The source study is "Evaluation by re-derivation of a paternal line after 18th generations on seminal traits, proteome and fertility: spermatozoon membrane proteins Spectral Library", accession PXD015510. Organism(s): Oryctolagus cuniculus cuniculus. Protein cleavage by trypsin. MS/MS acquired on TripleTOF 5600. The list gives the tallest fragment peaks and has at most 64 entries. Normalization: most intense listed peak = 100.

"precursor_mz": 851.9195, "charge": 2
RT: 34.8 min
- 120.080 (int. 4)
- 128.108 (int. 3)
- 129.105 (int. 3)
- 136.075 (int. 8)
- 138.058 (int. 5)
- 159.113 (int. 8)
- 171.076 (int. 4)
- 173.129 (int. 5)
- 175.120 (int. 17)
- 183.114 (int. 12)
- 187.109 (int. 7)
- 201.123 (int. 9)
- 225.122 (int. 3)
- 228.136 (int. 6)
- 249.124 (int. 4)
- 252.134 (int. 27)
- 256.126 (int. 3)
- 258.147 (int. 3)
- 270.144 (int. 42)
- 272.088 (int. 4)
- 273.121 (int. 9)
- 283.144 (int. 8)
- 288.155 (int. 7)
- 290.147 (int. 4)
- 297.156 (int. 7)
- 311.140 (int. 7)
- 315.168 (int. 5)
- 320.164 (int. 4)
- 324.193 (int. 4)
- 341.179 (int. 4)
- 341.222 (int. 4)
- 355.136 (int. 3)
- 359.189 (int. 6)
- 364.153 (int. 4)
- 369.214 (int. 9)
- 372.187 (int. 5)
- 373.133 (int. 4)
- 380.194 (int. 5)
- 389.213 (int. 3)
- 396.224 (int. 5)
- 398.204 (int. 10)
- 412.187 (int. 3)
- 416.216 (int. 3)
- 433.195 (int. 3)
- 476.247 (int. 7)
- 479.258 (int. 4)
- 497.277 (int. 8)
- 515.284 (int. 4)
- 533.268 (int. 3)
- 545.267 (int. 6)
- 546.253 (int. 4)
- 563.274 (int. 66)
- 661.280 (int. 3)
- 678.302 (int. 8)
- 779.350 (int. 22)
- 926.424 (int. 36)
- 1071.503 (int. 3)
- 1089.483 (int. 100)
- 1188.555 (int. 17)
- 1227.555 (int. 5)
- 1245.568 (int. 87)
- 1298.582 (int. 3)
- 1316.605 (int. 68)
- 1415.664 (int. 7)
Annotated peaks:
120.080  imm(F)
136.075  imm(Y)
159.113  internal-SV-28
173.129  a2
175.120  y1
183.114  b2-18
187.109  internal-SV
201.123  b2
228.136  internal-VAG
249.124  internal-FT
258.147  internal-SVA
270.144  b3-18
273.121  y2-17
283.144  internal-YF-28
288.155  b3
290.147  y2
311.140  internal-YF
359.189  internal-TSVA
369.214  b4-18
372.187  y3-17
389.213  y3
412.187  internal-YFT
476.247  y4
497.277  b6-18
515.284  b6
545.267  y5-18
546.253  y5-17
563.274  y5
661.280  y6-17
678.302  y6
779.350  y7
926.424  y8
1089.483  y9
1188.555  y10
1227.555  y11-18
1245.568  y11
1298.582  y12-18
1316.605  y12
1415.664  y13
Putative IDs:
1) VTSVAGVYFTDSSVDR (confident, 99%)
Formula: C74H115N19O27 | Precursor mass error: +2.0 ppm | Measured neutral mass: 1701.824 Da | Residues whose order the peaks leave open: V1-T2